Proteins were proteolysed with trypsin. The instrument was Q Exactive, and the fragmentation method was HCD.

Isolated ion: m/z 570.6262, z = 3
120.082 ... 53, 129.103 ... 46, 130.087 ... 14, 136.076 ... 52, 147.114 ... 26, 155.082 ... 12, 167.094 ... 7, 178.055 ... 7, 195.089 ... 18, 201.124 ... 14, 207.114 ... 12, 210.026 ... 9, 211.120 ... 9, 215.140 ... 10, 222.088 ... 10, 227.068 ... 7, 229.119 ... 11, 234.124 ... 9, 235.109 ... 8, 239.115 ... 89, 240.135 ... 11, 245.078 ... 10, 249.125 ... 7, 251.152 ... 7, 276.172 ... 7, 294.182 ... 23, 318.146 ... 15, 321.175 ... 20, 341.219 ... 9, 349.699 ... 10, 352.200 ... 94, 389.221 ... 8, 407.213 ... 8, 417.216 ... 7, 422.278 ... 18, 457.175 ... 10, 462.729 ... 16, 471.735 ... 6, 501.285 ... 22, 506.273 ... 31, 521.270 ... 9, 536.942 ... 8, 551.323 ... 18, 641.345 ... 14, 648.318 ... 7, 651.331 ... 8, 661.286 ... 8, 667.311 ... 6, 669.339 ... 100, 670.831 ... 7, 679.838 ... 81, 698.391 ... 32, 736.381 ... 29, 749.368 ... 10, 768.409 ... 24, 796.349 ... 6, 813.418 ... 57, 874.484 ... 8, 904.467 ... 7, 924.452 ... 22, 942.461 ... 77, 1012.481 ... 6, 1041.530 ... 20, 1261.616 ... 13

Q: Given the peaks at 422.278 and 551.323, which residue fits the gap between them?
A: The interval measures 129.045 and matches glutamate (E), residue mass 129.043.

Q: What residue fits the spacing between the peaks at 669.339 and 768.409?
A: Gap 99.070: valine (V), residue mass 99.068.

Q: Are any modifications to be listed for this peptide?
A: The answer is no.

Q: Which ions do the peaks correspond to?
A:
147.114 → y1
294.182 → y2
422.278 → y3
551.323 → y4
698.391 → y5
349.699 → y5(2+)
813.418 → y6
407.213 → y6(2+)
942.461 → y7
471.735 → y7(2+)
1041.530 → y8
521.270 → y8(2+)
1261.616 → y10
679.838 → y11(2+)
736.381 → y12(2+)
536.942 → y13(3+)
239.115 → b2
352.200 → b3
506.273 → b5
669.339 → b6
768.409 → b7
1012.481 → b9
129.103 → y1-18
130.087 → y1-17
276.172 → y2-18
924.452 → y7-18
462.729 → y7-18(2+)
670.831 → y11-18(2+)
651.331 → b6-18
211.120 → a2
641.345 → a6
155.082 → PG internal
201.124 → VE-28 internal
227.068 → ED-18 internal
229.119 → VE internal
245.078 → ED internal
251.152 → HL internal
318.146 → PGY internal
417.216 → PGYV internal
661.286 → PGYVED internal
120.082 → imm F
136.076 → imm Y

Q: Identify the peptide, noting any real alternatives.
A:
  THLPGYVEDFEKFK [99%]